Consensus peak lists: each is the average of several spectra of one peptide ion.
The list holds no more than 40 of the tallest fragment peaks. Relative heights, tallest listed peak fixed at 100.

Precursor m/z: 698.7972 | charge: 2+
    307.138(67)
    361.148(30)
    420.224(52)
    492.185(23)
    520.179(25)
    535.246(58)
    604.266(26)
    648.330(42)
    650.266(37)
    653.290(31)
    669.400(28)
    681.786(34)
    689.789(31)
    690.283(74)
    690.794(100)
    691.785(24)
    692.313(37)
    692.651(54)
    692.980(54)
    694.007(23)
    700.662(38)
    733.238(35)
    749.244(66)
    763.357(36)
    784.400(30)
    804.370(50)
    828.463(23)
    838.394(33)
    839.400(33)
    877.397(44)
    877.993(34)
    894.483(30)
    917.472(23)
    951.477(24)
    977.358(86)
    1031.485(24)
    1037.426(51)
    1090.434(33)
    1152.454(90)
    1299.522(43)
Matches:
1. PFDC(+57.02)NDIDIC(+57.02)K (very strong, 99%)
Calculated mass: 1395.5799 Da
Bonds covered: 9 of 10
Peak annotations:
    307.138(67) = y2
    361.148(30) = unassigned
    420.224(52) = y3
    492.185(23) = a4
    520.179(25) = b4
    535.246(58) = y4
    604.266(26) = unassigned
    648.330(42) = y5
    650.266(37) = y10(2+)
    653.290(31) = unassigned
    669.400(28) = unassigned
    681.786(34) = unassigned
    689.789(31) = prec-18(2+)
    690.283(74) = prec-17(2+)
    690.794(100) = prec-17(2+) iso1
    691.785(24) = unassigned
    692.313(37) = unassigned
    692.651(54) = unassigned
    692.980(54) = unassigned
    694.007(23) = unassigned
    700.662(38) = unassigned
    733.238(35) = unassigned
    749.244(66) = b6
    763.357(36) = y6
    784.400(30) = unassigned
    804.370(50) = unassigned
    828.463(23) = unassigned
    838.394(33) = unassigned
    839.400(33) = unassigned
    877.397(44) = y7
    877.993(34) = unassigned
    894.483(30) = unassigned
    917.472(23) = unassigned
    951.477(24) = unassigned
    977.358(86) = b8
    1031.485(24) = unassigned
    1037.426(51) = y8
    1090.434(33) = b9
    1152.454(90) = y9
    1299.522(43) = y10

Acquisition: Sample species: Zea mays. Dissociation method: CID.